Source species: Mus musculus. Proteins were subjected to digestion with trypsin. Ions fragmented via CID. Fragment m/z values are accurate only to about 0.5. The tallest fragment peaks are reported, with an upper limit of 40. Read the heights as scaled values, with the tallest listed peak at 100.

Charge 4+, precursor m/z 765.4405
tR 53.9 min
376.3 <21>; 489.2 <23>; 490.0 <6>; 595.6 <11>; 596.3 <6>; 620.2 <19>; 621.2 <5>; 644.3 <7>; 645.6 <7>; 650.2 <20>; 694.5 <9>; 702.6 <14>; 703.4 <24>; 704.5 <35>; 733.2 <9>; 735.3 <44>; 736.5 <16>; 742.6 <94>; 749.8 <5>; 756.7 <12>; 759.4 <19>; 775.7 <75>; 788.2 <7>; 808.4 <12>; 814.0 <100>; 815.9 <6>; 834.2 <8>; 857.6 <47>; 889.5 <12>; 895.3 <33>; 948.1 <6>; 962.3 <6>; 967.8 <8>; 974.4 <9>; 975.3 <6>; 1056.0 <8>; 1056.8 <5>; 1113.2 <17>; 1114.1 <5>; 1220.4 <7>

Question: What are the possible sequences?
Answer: (tmt)-K(tmt)VSEQK(tmt)PQATYYNVDMLK(tmt) (99%)

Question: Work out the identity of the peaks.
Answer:
- y_1, 376.3
- y_2, 489.2
- y_3, 620.2
- y_4, 735.3
- y_5, 834.2
- b_6^2, 694.5
- b_10^3, 595.6
- b_11^2, 974.4
- b_11^3, 650.2
- b_12^2, 1056.0
- b_12^3, 704.5
- b_13^2, 1113.2
- b_13^3, 742.6
- b_14^3, 775.7
- b_15^3, 814.0
- b_16^3, 857.6
- b_17^3, 895.3
- y_2 M+1, 490.0
- y_3 M+1, 621.2
- y_4 M+1, 736.5

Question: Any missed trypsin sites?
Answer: The missed-cleavage count is 1, with no cut after K1.